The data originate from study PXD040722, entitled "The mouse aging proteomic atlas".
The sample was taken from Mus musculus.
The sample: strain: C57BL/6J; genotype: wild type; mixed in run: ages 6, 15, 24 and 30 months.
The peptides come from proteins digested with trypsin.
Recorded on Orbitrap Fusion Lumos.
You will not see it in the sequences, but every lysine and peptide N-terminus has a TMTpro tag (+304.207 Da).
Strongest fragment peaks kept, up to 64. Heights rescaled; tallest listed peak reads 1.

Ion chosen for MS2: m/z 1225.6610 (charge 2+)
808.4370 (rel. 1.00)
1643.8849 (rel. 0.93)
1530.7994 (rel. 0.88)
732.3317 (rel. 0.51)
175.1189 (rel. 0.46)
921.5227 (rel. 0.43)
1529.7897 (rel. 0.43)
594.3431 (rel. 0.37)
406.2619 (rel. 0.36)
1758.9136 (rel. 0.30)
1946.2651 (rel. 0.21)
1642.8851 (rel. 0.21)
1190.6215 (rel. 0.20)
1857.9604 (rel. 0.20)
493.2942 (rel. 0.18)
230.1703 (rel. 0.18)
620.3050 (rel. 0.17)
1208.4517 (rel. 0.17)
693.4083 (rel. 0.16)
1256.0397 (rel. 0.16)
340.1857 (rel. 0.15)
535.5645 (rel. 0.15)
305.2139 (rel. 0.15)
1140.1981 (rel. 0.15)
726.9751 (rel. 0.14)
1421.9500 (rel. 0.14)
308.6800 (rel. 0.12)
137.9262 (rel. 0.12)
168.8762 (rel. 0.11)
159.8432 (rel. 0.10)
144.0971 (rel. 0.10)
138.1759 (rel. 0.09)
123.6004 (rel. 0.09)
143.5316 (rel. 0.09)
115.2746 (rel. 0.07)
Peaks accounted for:
* 175.1189 = y_1 +R
* 1190.6215 = y_9
* 1529.7897 = y_12 +PIE
* 1642.8851 = y_13 +L
* 406.2619 = b_1 +T
* 493.2942 = b_2 +S
* 594.3431 = b_3 +T
* 693.4083 = b_4 +V
* 808.4370 = b_5 +D
* 921.5227 = b_6 +L
* 732.3317 = y_5-NH3
* 340.1857 = int. PIE
* 305.2139 = tag ion
Call: TSTVDLPIESQLLW[Dioxidation]QLDR - speculative, 35% / none of these - fair, 65%
Measured neutral mass: 2449.307 Da